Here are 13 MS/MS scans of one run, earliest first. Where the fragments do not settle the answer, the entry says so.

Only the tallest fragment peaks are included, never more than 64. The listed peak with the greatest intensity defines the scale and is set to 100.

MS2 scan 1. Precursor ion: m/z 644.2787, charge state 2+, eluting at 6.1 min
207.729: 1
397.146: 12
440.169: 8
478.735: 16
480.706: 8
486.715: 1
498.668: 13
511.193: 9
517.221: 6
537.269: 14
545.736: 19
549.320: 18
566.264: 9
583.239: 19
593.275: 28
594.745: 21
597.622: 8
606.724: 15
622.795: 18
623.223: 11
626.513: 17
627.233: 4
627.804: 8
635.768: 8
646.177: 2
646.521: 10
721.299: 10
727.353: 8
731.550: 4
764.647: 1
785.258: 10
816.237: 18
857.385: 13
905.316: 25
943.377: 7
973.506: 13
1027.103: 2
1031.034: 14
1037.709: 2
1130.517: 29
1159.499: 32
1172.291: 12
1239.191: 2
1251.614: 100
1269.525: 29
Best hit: no reliable match
Neutral mass: 1286.543 Da

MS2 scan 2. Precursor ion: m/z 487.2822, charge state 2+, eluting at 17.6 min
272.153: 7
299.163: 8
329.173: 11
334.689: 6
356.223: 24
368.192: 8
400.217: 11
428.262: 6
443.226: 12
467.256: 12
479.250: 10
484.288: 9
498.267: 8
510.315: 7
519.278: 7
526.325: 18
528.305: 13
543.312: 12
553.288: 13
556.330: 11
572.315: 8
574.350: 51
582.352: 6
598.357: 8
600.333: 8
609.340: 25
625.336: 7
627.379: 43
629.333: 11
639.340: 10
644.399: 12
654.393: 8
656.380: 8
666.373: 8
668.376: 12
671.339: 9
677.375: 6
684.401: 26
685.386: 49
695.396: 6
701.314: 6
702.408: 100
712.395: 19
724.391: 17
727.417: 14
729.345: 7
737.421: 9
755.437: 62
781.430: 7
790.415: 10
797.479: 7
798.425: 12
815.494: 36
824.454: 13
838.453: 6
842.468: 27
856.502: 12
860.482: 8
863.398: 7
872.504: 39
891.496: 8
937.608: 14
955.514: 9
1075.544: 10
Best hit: TGLQKVQSL (confident, 99%)
Precursor mass error: -10.8 ppm | Share of listed intensity explained: 52% | From protein: Caveolae-associated protein 3 (CAVIN3, Q969G5) | Neutral mass: 972.550 Da
Peaks accounted for:
574.350  y5
702.408  y6 +Q
815.494  y7 +L
872.504  y8 +G
400.217  b4
528.305  b5 +K
627.379  b6 +V
755.437  b7 +Q
842.468  b8 +S
684.401  y6-H2O
685.386  y6-NH3
797.479  y7-H2O
737.421  b7-H2O
824.454  b8-H2O
356.223  int(QKV)
484.288  int(QKVQ)

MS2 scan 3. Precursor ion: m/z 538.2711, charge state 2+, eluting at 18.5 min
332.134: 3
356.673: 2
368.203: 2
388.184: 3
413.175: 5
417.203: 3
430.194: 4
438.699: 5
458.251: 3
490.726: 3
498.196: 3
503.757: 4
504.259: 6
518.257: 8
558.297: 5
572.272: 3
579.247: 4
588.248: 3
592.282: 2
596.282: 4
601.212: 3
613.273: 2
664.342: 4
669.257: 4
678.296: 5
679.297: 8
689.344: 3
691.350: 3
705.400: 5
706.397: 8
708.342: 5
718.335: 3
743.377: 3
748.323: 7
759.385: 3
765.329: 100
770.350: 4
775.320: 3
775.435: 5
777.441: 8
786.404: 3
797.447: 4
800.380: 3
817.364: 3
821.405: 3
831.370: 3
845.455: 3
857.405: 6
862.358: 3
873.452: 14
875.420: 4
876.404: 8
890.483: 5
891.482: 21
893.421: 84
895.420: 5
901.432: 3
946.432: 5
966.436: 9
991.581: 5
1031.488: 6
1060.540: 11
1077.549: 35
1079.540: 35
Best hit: no reliable match
Neutral mass: 1074.528 Da

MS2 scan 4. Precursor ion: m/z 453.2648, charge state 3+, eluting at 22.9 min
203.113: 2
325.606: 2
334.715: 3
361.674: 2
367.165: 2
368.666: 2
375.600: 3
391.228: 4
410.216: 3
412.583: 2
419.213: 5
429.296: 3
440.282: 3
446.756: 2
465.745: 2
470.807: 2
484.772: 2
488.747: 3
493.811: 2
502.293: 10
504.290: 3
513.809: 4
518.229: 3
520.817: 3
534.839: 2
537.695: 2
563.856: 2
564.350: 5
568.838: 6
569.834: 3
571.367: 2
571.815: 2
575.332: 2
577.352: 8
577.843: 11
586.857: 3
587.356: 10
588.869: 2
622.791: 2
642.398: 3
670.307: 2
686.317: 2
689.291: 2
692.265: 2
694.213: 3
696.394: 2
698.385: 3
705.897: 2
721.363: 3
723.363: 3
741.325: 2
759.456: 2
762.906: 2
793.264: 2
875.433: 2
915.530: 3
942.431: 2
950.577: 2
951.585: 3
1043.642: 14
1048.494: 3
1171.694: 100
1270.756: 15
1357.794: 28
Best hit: SVQKRAIRTLW (probable, 90%)
Precursor mass error: -19.4 ppm | Share of listed intensity explained: 60% | From protein: Phosphoglycerate mutase 1 (PGAM1, P18669) | Neutral mass: 1356.773 Da
Peaks accounted for:
419.213  y3 +TLW
575.332  y4 +R
759.456  y6 +AI
915.530  y7 +R
1043.642  y8 +K
1171.694  y9 +Q
1270.756  y10 +V
520.817  b9++
577.352  b10++ +L
513.809  y8-NH3++
577.843  y9-NH3++
568.838  b10-NH3++
1357.794  p

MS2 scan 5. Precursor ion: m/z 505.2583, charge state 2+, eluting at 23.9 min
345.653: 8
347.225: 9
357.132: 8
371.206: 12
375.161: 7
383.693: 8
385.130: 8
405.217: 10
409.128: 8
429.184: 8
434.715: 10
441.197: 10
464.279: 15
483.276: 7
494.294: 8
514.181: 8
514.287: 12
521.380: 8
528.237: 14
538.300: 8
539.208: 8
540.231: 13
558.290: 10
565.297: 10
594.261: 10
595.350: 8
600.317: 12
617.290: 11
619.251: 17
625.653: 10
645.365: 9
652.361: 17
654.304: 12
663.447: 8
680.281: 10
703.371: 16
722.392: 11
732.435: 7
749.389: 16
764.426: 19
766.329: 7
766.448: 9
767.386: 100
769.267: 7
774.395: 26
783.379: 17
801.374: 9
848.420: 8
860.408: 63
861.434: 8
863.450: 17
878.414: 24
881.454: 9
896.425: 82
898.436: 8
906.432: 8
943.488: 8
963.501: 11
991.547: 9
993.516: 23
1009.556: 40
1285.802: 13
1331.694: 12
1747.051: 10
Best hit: IEDGTFSKL (confident, 99%)
Precursor mass error: -10.6 ppm | Share of listed intensity explained: 33% | From protein: Mimecan (OGN, P20774) | Neutral mass: 1008.502 Da
Peaks accounted for:
347.225  y3 +SKL
494.294  y4 +F
595.350  y5 +T
652.361  y6 +G
767.386  y7 +D
896.425  y8 +E
878.414  b8
860.408  b8-H2O

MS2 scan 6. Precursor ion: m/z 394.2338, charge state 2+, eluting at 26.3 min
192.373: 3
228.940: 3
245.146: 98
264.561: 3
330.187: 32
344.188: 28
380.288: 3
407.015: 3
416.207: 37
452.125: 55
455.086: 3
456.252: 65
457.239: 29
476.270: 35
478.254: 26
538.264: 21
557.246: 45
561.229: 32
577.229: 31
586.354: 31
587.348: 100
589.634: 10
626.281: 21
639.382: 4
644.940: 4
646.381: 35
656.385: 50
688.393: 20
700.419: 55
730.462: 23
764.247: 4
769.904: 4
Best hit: unknown
Neutral mass: 786.453 Da

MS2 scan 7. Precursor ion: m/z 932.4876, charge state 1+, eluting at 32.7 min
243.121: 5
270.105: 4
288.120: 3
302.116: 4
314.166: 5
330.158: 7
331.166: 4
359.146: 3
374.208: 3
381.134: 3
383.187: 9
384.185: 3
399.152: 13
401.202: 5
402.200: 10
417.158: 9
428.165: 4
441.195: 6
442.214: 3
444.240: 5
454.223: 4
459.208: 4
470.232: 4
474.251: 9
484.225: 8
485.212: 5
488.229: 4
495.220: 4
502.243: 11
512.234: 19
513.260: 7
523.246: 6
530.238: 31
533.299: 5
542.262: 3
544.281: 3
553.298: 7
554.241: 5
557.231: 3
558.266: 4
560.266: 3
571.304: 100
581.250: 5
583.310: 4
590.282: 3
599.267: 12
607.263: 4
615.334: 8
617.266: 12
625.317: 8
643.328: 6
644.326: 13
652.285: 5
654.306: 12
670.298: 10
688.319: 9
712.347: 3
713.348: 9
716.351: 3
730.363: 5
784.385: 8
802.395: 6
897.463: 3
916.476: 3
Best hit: EASEISALI (likely, 70%); or IEASEISAL (unlikely, 20%)
Different peptides fit this precursor.
Neutral mass: 931.480 Da
Peaks accounted for for the leading candidate:
288.120  b3 +EAS
417.158  b4 +E
530.238  b5 +I
617.266  b6 +S
688.319  b7 +A
399.152  b4-H2O
512.234  b5-H2O
599.267  b6-H2O
670.298  b7-H2O
502.243  a5
330.158  int(SEI)
401.202  int(ASEI)

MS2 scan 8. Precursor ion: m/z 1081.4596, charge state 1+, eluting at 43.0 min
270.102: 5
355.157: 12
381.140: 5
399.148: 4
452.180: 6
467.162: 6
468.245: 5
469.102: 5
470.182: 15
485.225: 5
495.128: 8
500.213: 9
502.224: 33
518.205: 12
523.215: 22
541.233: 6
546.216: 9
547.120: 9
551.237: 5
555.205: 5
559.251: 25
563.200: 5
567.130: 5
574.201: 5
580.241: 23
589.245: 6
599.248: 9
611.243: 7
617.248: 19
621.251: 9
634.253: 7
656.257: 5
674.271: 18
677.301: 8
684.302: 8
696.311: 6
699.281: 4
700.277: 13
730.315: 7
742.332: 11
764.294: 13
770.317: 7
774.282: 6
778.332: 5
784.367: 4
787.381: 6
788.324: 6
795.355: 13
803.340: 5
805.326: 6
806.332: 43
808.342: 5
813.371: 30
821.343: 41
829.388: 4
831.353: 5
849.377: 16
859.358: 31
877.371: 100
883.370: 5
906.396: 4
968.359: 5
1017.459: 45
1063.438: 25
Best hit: IM(ox)FDGPEAW (confident, 99%)
Precursor mass error: -5.8 ppm | Share of listed intensity explained: 65% | From protein: Protein zer-1 homolog (ZER1, Q7Z7L7) | Neutral mass: 1080.452 Da
Peaks accounted for:
502.224  y4
559.251  y5 +G
674.271  y6 +D
821.343  y7 +F
968.359  y8 +M(ox)
523.215  b4
580.241  b5 +G
677.301  b6 +P
806.332  b7 +E
877.371  b8 +A
541.233  y5-H2O
656.257  y6-H2O
803.340  y7-H2O
742.332  b7-CH4SO
788.324  b7-H2O
813.371  b8-CH4SO
859.358  b8-H2O
778.332  a7
849.377  a8
1017.459  p-CH4SO
1063.438  p-H2O
270.102  int(DGP)
355.157  int(GPEA)
399.148  int(DGPE)
467.162  int(M(ox)FDG)

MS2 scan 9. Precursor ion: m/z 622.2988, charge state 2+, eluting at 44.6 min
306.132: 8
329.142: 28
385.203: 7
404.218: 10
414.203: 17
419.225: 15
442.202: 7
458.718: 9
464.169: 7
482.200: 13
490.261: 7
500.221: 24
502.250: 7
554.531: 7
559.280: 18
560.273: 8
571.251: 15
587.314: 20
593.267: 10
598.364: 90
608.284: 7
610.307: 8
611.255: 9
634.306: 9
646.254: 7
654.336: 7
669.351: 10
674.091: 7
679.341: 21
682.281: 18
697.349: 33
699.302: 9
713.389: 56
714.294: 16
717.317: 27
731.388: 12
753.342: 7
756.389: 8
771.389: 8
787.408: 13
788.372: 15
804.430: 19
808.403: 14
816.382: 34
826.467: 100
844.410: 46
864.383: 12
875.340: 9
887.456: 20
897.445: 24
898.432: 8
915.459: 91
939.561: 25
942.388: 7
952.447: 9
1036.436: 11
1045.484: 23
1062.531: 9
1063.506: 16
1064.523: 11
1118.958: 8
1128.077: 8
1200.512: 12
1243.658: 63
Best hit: VVEQGPSFAFY (probable, 90%)
Precursor mass error: -7.3 ppm | Share of listed intensity explained: 30% | From protein: Ninjurin-1 (NINJ1, Q92982) | Neutral mass: 1242.583 Da
Peaks accounted for:
329.142  y2 +FY
634.306  y5 +SFA
788.372  y7 +GP
1045.484  y9 +EQ
610.307  b6
697.349  b7 +S
844.410  b8 +F
915.459  b9 +A
1062.531  b10 +F
679.341  b7-H2O
897.445  b9-H2O
898.432  b9-NH3
669.351  a7
887.456  a9
414.203  int(VEQG)

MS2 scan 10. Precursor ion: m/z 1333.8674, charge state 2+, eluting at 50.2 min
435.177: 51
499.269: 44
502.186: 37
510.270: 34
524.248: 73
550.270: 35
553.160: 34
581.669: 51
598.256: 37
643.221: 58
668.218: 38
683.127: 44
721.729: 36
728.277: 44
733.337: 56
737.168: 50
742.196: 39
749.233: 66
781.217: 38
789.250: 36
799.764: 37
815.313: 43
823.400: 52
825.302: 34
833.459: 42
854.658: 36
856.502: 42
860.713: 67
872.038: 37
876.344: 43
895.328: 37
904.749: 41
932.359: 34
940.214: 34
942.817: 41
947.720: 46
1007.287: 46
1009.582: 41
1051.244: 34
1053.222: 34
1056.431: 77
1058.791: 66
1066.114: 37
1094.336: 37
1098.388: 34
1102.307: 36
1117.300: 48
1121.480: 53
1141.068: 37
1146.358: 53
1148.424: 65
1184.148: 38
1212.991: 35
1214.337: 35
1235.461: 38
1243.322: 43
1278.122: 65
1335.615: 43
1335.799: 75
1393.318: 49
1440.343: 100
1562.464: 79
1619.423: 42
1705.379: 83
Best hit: no peptide assigned
Neutral mass: 2665.720 Da

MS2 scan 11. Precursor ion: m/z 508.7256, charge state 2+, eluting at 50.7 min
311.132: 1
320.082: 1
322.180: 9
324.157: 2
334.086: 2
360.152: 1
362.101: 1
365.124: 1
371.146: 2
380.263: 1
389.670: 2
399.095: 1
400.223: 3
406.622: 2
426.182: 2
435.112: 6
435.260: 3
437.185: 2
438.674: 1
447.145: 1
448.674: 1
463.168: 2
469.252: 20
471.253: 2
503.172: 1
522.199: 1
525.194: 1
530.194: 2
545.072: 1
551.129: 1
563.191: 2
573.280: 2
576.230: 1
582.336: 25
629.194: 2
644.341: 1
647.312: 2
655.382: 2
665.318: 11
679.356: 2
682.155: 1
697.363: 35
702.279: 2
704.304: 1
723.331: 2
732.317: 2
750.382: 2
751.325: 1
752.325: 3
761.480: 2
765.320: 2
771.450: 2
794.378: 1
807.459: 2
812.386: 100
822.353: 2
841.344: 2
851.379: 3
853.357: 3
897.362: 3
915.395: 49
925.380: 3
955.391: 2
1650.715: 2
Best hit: TCDDLFRF (confident, 99%)
Precursor mass error: -6.6 ppm | Share of listed intensity explained: 73% | From protein: N-alpha-acetyltransferase 20 (NAA20, P61599) | Neutral mass: 1015.437 Da
Peaks accounted for:
322.180  y2 +RF
469.252  y3 +F
582.336  y4 +L
697.363  y5 +D
812.386  y6 +D
915.395  y7 +C
320.082  b3 +TCD
435.112  b4 +D
851.379  b7 +LFR
426.182  b7++
679.356  y5-H2O
794.378  y6-H2O
897.362  y7-H2O
530.194  b5-H2O
447.145  int(CDDL)

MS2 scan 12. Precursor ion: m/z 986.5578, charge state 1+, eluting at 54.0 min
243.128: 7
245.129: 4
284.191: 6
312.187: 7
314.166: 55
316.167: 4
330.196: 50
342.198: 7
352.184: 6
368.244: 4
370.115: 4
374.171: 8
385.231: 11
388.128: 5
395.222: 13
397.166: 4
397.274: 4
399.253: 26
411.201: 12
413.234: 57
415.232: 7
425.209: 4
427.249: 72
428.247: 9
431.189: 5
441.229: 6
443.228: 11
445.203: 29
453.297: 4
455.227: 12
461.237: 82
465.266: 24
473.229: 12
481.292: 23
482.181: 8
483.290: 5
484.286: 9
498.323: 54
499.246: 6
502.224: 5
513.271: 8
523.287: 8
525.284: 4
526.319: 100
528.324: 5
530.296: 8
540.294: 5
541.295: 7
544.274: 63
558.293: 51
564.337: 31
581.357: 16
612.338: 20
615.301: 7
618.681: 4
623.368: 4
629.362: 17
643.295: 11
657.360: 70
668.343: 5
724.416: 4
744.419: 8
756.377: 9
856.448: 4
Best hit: LEALVMPTL (probable, 90%)
Precursor mass error: -1.3 ppm | Share of listed intensity explained: 56% | From protein: Serine/threonine-protein phosphatase 2A 65 kDa regulatory subunit A alpha isoform (PPP2R1A, P30153) | Neutral mass: 985.551 Da
Peaks accounted for:
330.196  y3 +PTL
461.237  y4 +M
744.419  y7 +ALV
243.128  b2 +LE
314.166  b3 +A
427.249  b4 +L
526.319  b5 +V
657.360  b6 +M
312.187  y3-H2O
443.228  y4-H2O
399.253  a4
498.323  a5
629.362  a6
284.191  int(ALV)
413.234  int(EALV)
415.232  int(ALVM)
428.247  b4 M+1

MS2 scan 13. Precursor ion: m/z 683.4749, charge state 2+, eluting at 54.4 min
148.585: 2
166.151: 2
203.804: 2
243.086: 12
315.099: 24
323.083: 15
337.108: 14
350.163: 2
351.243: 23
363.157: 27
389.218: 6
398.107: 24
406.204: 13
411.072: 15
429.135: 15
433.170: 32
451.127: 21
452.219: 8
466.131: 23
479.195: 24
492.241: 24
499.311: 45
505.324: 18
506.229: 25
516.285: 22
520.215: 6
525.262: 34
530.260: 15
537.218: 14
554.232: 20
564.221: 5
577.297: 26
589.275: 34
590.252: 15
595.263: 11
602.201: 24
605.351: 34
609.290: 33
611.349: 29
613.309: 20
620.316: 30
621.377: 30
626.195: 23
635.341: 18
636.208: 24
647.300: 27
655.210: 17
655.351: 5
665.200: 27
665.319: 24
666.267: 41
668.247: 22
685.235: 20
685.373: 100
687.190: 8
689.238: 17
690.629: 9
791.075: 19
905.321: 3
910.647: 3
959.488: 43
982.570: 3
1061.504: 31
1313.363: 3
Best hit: no peptide assigned
Neutral mass: 1364.935 Da

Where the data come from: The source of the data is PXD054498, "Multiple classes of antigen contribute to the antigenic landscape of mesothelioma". Source organism: Homo sapiens. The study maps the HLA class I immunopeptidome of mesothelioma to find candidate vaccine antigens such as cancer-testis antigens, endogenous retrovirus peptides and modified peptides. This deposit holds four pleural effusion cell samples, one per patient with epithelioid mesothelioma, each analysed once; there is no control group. Recorded for this sample: material: pleural effusion cells; clinical group: epithelioid malignant pleural mesothelioma; extract: HLA class I peptides (W6/32 immunoprecipitation). No protease was added before measurement. Source instrument: Bruker Daltonics timsTOF series.